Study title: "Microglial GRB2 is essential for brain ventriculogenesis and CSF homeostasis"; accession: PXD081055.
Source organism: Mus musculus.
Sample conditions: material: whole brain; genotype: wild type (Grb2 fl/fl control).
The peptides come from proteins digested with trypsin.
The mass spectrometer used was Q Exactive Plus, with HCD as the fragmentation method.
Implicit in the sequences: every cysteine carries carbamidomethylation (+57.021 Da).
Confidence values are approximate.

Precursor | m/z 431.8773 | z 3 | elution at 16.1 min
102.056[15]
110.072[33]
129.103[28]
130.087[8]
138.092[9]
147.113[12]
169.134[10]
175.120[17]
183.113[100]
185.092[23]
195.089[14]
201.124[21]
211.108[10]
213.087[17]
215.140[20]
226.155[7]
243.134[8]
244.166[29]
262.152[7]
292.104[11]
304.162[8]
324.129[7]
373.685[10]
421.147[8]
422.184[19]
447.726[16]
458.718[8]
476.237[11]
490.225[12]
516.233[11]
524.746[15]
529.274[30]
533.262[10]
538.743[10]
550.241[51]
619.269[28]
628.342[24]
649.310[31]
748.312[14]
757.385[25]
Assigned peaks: 147.113 = y1 +K; 244.166 = y2 +P; 529.274 = y5 +GNN; 628.342 = y6 +V; 757.385 = y7 +E; 447.726 = y8++ +H; 476.237 = y9++ +G; 533.262 = y10++ +N; 129.103 = y1-H2O; 130.087 = y1-NH3; 226.155 = y2-H2O; 524.746 = y10-NH3++; 211.108 = b2-H2O; 102.056 = a1; 201.124 = a2; 324.129 = internal GHE; 110.072 = H immonium
Top candidate: EVNGHEVGNNPK (prob. 99%)
Mods: none | Molecular formula: C53H84N18O20 | Monoisotopic mass: 1292.6109 Da | Share of listed intensity explained: 40% | Observed mass: 1292.610 Da